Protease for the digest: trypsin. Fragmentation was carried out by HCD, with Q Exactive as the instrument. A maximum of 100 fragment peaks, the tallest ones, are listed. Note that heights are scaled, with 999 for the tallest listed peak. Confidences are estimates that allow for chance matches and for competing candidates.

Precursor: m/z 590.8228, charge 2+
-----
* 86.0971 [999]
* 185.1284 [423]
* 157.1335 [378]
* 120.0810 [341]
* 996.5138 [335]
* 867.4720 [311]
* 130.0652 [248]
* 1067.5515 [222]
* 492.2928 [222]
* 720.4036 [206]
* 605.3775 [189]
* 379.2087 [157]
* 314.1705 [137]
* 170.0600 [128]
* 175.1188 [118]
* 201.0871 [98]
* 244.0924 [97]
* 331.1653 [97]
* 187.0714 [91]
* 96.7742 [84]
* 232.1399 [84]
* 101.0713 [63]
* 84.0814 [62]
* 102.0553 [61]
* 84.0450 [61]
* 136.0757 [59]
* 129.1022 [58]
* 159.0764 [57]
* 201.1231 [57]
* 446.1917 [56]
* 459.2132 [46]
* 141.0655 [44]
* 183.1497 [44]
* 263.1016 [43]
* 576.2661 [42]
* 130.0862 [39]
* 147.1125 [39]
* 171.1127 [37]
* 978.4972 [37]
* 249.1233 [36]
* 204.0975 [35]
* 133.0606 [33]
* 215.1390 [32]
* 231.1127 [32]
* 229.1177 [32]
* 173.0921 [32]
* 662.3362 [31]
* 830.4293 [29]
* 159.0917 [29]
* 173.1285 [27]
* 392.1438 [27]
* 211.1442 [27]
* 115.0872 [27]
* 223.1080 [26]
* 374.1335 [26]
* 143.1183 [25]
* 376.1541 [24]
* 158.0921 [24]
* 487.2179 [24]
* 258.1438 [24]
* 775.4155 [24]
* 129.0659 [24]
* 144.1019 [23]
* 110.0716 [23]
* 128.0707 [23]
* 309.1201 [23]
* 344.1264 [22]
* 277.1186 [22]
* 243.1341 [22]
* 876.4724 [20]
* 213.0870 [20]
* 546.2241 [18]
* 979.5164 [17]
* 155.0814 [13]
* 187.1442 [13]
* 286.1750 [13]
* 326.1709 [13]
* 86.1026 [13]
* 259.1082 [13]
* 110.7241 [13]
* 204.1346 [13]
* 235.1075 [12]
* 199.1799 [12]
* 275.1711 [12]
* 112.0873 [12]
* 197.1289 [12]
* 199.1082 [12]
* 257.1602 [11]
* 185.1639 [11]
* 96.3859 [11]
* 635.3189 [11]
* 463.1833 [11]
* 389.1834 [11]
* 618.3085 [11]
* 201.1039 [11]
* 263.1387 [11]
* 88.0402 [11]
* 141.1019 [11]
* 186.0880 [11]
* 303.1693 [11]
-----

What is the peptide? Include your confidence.
IAEFDILFGR, probability 0.95

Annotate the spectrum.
{"84.05": "imm. E-18", "86.10": "imm. L/I", "88.04": "imm. D", "102.06": "imm. E", "112.09": "imm. R-17", "120.08": "imm. F", "157.13": "a2", "158.09": "y1-17", "173.09": "AE-28 internal", "175.12": "y1", "185.13": "b2", "201.09": "AE internal", "201.12": "DI-28 internal", "229.12": "DI internal", "232.14": "y2", "235.11": "FD-28 internal", "249.12": "EF-28 internal", "259.11": "EF-18 internal", "263.10": "FD internal", "277.12": "EF internal", "286.18": "a3", "314.17": "b3", "374.13": "EFD-18 internal", "379.21": "y3", "392.14": "EFD internal", "463.18": "AEFD internal", "492.29": "y4", "576.27": "b5", "605.38": "y5", "720.40": "y6", "867.47": "y7", "978.50": "y8-18", "996.51": "y8", "1067.55": "y9"}

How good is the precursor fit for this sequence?
Computed m/z 590.8217, giving +1.9 ppm error.